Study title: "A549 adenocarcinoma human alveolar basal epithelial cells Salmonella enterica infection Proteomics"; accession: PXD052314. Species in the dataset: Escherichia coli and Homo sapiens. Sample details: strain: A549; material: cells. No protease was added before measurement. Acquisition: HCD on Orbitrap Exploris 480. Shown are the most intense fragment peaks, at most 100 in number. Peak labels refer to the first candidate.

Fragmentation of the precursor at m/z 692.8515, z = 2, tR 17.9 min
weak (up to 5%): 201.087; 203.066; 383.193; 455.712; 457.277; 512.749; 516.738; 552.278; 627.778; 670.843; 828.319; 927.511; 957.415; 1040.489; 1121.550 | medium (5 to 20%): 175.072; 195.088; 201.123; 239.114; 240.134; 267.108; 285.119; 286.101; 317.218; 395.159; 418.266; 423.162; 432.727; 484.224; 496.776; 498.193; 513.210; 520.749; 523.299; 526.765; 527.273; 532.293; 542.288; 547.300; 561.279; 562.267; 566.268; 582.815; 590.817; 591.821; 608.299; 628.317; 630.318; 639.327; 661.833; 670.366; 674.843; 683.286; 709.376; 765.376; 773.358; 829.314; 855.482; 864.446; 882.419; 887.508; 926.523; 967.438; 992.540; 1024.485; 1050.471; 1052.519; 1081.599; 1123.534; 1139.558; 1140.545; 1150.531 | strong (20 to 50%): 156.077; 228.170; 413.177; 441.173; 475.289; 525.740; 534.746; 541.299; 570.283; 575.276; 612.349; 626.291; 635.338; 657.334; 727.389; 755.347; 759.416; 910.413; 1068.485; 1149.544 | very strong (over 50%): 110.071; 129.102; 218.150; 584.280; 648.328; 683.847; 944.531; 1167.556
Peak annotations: 218.150 -> y2, 317.218 -> y3, 418.266 -> y4, 475.289 -> y5, 612.349 -> y6, 759.416 -> y7, 887.508 -> y8, 944.531 -> y9, 1081.599 -> y10, 541.299 -> y10 2+, 591.821 -> y11 2+, 635.338 -> y12 2+, 203.066 -> b2, 441.173 -> b4, 498.193 -> b5, 626.291 -> b6, 773.358 -> b7, 910.413 -> b8, 455.712 -> b8 2+, 967.438 -> b9, 484.224 -> b9 2+, 1068.485 -> b10, 534.746 -> b10 2+, 1167.556 -> b11, 584.280 -> b11 2+, 648.328 -> b12 2+, 201.123 -> y2-NH3, 457.277 -> y5-H2O, 926.523 -> y9-H2O, 927.511 -> y9-NH3, 532.293 -> y10-H2O 2+, 582.815 -> y11-H2O 2+, 286.101 -> b3-H2O, 423.162 -> b4-H2O, 755.347 -> b7-H2O, 1050.471 -> b10-H2O, 525.740 -> b10-H2O 2+, 1149.544 -> b11-H2O, 1150.531 -> b11-NH3, 575.276 -> b11-H2O 2+, 639.327 -> b12-H2O 2+, 175.072 -> a2, 413.177 -> a4, 882.419 -> a8, 1040.489 -> a10, 1139.558 -> a11, 683.847 -> parent-H2O 2+, 195.088 -> int. HG, 228.170 -> int. VK, 239.114 -> int. TH, 110.071 -> H immonium
Peptide call: DSTHGKFHGTVKA - 99%
Mods: none
Formula: C60H93N19O19
Mass error: -0.8 ppm
Bond coverage: 12 of 12
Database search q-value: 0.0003
Source protein: Glyceraldehyde-3-phosphate dehydrogenase (GAPDH, P04406)
Position in protein: 50-62
Organism: Homo sapiens